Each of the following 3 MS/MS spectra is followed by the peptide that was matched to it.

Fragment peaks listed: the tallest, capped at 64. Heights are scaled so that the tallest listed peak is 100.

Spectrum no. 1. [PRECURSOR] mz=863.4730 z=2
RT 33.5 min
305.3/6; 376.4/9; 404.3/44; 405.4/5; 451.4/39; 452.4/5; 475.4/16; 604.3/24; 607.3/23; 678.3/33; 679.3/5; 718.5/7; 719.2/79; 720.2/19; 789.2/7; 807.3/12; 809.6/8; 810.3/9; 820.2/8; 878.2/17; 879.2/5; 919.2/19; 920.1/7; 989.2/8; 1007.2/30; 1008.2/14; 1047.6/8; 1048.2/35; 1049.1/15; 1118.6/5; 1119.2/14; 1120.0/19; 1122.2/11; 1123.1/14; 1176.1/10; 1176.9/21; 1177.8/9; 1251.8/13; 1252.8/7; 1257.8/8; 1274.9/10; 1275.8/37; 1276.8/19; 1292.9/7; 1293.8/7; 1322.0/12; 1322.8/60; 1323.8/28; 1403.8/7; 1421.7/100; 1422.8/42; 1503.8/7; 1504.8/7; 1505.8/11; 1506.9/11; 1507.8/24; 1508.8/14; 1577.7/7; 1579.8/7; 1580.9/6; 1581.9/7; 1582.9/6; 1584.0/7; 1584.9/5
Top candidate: (itraq8)-VAEDEAEAGVK(itraq8)
Confidence in the match: 0.99
Modified residues: an iTRAQ 8-plex tag on the N-terminus and an iTRAQ 8-plex tag on K11 | Precursor error: -5.3 ppm | Bonds covered: 8 of 10 | Source protein: Amino acid transporter heavy chain SLC3A2 (Slc3a2, Q794F9) | Residues the ladder does not order: E5-A6, G9-V10
Marked peaks: {"719.2": "b4", "1322.8": "y10", "404.3": "b1", "451.4": "y1", "1275.8": "b10", "1048.2": "b7", "678.3": "y4", "1323.8": "y10 13C", "604.3": "b3", "607.3": "y3", "1276.8": "b10 13C", "720.2": "b4 13C", "475.4": "b2", "1049.1": "b7 13C", "1251.8": "y9", "807.3": "y5", "376.4": "a1", "1257.8": "b10-H2O", "1252.8": "y9 13C", "405.4": "b1 13C", "452.4": "y1 13C", "679.3": "y4 13C"}

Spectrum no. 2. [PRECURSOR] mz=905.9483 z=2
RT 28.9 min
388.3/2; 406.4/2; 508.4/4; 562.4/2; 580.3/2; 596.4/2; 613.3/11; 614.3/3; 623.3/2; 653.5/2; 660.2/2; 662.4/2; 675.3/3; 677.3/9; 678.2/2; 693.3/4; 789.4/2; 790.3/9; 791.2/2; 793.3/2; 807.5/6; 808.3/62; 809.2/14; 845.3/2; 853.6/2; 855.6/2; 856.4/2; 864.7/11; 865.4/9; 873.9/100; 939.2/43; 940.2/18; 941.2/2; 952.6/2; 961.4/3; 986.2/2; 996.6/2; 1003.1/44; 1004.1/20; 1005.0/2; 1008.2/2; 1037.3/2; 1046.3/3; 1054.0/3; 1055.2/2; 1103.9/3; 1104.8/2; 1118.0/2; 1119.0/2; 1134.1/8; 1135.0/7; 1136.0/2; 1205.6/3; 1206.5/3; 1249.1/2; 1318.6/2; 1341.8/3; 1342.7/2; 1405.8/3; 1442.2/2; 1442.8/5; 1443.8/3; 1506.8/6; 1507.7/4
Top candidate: (itraq8)-TSSLDPNDQVAM(ox)GR
Confidence in the match: 0.90
Modified residues: an iTRAQ 8-plex tag on the N-terminus and oxidation on M12 | Precursor error: -0.7 ppm | Bonds covered: 4 of 13 | Source protein: Protein AATF (Aatf, Q9QYW0) | Residues the ladder does not order: T1-S3, P6-D8, Q9-R14
Marked peaks: {"808.3": "b5", "1003.1": "y9", "1004.1": "y9 13C", "809.2": "b5 13C", "677.3": "y6", "790.3": "b5-H2O", "693.3": "b4", "675.3": "b4-H2O", "791.2": "b5-H2O 13C", "678.2": "y6 13C", "562.4": "b3-H2O", "580.3": "b3"}

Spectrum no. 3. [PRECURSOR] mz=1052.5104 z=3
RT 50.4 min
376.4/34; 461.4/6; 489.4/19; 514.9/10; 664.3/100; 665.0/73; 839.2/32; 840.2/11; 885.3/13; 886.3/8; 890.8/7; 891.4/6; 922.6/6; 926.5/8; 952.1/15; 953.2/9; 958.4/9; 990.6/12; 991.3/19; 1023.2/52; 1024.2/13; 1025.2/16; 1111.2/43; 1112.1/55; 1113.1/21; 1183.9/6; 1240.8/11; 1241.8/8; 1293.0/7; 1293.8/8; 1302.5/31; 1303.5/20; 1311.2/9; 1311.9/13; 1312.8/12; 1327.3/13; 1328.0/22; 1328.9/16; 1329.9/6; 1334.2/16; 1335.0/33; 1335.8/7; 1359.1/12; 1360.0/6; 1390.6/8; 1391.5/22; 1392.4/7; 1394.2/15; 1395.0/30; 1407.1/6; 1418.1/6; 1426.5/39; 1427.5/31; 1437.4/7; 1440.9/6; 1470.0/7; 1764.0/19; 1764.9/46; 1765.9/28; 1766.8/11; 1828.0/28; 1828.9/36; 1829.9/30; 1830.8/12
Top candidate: (itraq8)-ALPNGRDALDGPSM(ox)EAEPEYTFEGLR
Confidence in the match: 0.90
Modified residues: an iTRAQ 8-plex tag on the N-terminus and oxidation on M14 | Precursor error: -2.9 ppm | Bonds covered: 8 of 25 | Residues the ladder does not order: P3-D7, A8-D10, G11-M14, P18-R26
Marked peaks: {"664.3": "b10++", "1023.2": "b17++", "1828.9": "y16", "376.4": "b1", "1829.9": "y16 13C", "489.4": "b2", "1334.2": "y24++", "1311.9": "y11", "1312.8": "y11 13C", "1240.8": "y10", "514.9": "b7++", "958.4": "b16++", "1241.8": "y10 13C", "1390.6": "y25++", "1440.9": "y12", "461.4": "a2"}

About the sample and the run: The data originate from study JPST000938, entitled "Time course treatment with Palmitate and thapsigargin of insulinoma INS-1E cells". Source species: Rattus rattus. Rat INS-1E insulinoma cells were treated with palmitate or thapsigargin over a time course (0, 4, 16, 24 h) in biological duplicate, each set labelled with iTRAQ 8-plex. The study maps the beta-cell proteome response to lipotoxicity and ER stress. Conditions of this sample: material: INS-1E insulinoma cells; strain: INS-1E. The proteins underwent trypsin digestion. Which instrument and fragmentation? LTQ Orbitrap Velos and CID. Fragment tolerance: 0.5 m/z.